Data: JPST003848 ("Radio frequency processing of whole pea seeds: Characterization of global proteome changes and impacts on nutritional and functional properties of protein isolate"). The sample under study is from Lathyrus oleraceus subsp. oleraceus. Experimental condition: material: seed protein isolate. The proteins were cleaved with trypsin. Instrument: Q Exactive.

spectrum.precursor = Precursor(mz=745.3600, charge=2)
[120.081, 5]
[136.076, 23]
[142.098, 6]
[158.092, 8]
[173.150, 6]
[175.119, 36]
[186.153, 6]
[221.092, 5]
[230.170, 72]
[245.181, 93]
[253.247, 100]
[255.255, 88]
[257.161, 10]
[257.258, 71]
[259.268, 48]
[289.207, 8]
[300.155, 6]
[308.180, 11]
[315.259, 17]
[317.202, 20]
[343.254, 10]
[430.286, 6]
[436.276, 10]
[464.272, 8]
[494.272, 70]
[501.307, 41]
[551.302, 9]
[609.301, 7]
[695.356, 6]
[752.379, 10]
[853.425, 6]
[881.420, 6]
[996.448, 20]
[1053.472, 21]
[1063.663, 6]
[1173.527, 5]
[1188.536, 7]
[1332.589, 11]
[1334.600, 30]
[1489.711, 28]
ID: [TMT6plex]-SFSSGGEDGYVR
Reliability: 99%
Mods: a TMT 6/10/11-plex tag on the N-terminus | Monoisotopic mass: 1488.7048 Da | Error: +0.4 ppm
What each peak is:
[120.081, 5] [immonium F]
[136.076, 23] [immonium Y]
[142.098, 6] [?]
[158.092, 8] [y1-NH3]
[173.150, 6] [?]
[175.119, 36] [y1]
[186.153, 6] [?]
[221.092, 5] [?]
[230.170, 72] [intact tag]
[245.181, 93] [?]
[253.247, 100] [?]
[255.255, 88] [?]
[257.161, 10] [y2-NH3]
[257.258, 71] [?]
[259.268, 48] [?]
[289.207, 8] [a1]
[300.155, 6] [?]
[308.180, 11] [?]
[315.259, 17] [?]
[317.202, 20] [b1]
[343.254, 10] [?]
[430.286, 6] [?]
[436.276, 10] [a2]
[464.272, 8] [b2]
[494.272, 70] [y4]
[501.307, 41] [?]
[551.302, 9] [b3]
[609.301, 7] [y5]
[695.356, 6] [b5]
[752.379, 10] [b6]
[853.425, 6] [a7]
[881.420, 6] [b7]
[996.448, 20] [b8]
[1053.472, 21] [b9]
[1063.663, 6] [?]
[1173.527, 5] [y11]
[1188.536, 7] [?]
[1332.589, 11] [?]
[1334.600, 30] [?]
[1489.711, 28] [p]